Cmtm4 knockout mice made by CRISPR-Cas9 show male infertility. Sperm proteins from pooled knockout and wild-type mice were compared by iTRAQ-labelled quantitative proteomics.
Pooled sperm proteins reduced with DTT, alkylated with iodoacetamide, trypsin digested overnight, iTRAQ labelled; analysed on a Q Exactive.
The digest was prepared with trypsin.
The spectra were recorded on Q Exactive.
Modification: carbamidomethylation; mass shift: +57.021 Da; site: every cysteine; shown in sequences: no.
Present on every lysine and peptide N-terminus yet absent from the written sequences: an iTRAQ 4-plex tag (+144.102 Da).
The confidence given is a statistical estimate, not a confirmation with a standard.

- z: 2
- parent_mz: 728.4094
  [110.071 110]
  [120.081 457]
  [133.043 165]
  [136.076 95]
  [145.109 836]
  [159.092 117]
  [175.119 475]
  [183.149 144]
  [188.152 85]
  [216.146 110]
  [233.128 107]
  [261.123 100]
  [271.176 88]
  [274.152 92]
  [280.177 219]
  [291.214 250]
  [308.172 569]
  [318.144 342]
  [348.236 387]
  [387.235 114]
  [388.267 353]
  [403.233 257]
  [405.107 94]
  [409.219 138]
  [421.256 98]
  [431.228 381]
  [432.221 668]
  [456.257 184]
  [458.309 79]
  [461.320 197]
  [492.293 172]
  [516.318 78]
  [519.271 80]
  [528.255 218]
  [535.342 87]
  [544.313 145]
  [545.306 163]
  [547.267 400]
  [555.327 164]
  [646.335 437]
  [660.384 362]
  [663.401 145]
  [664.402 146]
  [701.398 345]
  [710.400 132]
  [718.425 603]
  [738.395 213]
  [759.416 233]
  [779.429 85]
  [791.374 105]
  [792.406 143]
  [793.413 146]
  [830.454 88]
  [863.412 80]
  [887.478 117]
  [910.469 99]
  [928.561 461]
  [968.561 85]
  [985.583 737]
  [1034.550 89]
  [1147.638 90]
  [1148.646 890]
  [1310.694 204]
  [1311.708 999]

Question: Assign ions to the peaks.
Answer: y1 = 175.119 | y4 = 458.309 | y6 = 718.425 | y8 = 928.561 | y9 = 985.583 | y10 = 1148.646 | b1 = 308.172 | b3 = 528.255 | b5 = 738.395 | y2-NH3 = 271.176 | y6-NH3 = 701.398 | y9-NH3 = 968.561 | a1 = 280.177 | a5 = 710.400 | int(YGP) = 318.144 | int(YGPI) = 431.228 | int(PYGLI) = 544.313 | imm. Y = 136.076 | cleaved tag = 145.109

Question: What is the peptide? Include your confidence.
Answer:
#1 YYGPIPYGLIR (secure)

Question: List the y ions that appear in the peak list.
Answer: y1, y4, y6, y8, y9 and y10.

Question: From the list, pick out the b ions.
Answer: b1, b3 and b5.

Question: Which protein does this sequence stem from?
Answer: Mitochondrial inner membrane protease subunit 1 (Immp1l, Q9CQU8), residues 128 to 138.

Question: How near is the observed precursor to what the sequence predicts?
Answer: We calculate m/z 728.4095, so the error is -0.1 ppm.